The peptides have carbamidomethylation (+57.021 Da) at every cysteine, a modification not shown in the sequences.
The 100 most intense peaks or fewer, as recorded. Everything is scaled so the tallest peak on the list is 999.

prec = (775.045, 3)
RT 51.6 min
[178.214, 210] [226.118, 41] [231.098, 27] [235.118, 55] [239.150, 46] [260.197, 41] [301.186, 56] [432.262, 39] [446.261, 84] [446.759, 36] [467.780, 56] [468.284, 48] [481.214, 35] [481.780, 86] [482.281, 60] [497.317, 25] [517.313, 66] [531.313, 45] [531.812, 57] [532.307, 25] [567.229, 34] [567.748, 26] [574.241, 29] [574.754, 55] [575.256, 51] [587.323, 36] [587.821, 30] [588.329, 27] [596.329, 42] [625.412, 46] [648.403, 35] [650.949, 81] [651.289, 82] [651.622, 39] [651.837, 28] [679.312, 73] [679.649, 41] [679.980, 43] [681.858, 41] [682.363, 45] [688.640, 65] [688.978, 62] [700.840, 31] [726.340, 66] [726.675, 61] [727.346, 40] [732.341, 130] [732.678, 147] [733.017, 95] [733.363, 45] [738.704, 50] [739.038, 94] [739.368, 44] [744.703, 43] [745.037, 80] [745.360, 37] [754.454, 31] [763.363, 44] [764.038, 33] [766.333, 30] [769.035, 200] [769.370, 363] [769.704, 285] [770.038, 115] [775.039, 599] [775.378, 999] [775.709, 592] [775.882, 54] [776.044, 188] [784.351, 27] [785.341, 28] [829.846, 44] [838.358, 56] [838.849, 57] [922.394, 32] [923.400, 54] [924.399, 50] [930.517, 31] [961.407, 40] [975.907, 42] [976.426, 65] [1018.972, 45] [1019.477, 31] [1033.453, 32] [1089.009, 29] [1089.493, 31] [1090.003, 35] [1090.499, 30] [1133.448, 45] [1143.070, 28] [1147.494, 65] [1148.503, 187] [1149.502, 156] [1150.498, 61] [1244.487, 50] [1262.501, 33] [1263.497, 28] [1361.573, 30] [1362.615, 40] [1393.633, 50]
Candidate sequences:
  VRQLKEHAVEGDCDFQLLK plus a calcium ion in place of two protons (+37.947 Da), site not determined (strong)
Measured neutral mass: 2322.113 Da
Ions assigned:
b2-NH3: 239.150
y2: 260.197
b7(2+): 446.261
b7(2+) M+1: 446.759
y7(2+): 481.214
b8(2+): 481.780
b8(2+) M+1: 482.281
b4: 497.317
b9(2+): 531.313
b9(2+) M+1: 531.812
y9(2+): 567.229
b10-NH3(2+): 587.323
b10-NH3(2+) M+1: 587.821
b5: 625.412
y5: 648.403
b12(2+): 681.858
b12(2+) M+1: 682.363
b6: 754.454
prec-H2O(3+): 769.035
prec-NH3(3+): 769.370
prec-NH3(3+) M+1: 769.704
prec-NH3(3+) M+2: 770.038
prec(3+): 775.039
prec(3+) M+1: 775.378
prec(3+) M+2: 775.709
prec(3+) M+3: 776.044
y6-NH3: 784.351
y13(2+): 785.341
b14-NH3(2+): 829.846
b14(2+): 838.358
y7: 961.407
b18(2+): 1089.009
y9: 1133.448
y10-H2O: 1244.487
y10: 1262.501
y10 M+1: 1263.497
y11: 1361.573

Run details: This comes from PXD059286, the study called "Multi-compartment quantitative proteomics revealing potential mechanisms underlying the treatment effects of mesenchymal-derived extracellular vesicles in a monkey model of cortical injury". Sample organism: Macaca mulatta. Sample details: material: depleted plasma; health: cortical injury of primary motor cortex; time: 14 days after injury (before second infusion). For digestion, trypsin was used. Run on Orbitrap Fusion Lumos, fragmented with HCD.